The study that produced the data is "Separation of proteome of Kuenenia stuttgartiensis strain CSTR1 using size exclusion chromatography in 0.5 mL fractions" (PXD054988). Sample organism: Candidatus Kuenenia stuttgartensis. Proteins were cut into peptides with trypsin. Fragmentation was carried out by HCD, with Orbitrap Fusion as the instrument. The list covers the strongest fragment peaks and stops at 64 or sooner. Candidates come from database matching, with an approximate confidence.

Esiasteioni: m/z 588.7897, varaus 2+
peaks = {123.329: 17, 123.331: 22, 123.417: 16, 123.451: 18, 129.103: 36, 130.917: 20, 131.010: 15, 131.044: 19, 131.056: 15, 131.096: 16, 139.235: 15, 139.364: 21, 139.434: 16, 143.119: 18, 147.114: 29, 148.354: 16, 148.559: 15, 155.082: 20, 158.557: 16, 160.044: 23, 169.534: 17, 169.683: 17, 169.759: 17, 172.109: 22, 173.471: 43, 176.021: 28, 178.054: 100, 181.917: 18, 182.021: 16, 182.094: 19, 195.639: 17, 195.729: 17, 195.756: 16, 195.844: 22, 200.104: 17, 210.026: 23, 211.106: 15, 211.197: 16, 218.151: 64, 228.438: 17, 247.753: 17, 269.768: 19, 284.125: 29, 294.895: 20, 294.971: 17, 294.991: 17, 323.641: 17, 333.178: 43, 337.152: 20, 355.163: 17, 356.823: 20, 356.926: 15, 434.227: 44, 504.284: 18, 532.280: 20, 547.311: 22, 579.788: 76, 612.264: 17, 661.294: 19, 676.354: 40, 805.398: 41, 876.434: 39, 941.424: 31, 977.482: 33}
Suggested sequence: QATAEEITN[+0.9840]AK - secure, 99%
Molecular formula: C48H81N13O21
Matched intensity: 40%
Bond coverage: 9 of 10
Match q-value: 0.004
Protein match: Exported protein (KsCSTR_28510, A0A2C9CKJ6)
Organism: Kuenenia stuttgartiensis
Measured neutral mass: 1175.565 Da
Residues the ladder does not order: Q1-A2
Peak identities:
ion	m/z
y1-H2O	129.103
y1	147.114
a2	172.109
b2-H2O	182.094
b2	200.104
y2	218.151
b3-NH3	284.125
y3	333.178
b4-NH3	355.163
y4	434.227
y5	547.311
prec-H2O^2	579.788
b6-H2O	612.264
y6	676.354
y7	805.398
y8	876.434
b9-H2O	941.424
y9	977.482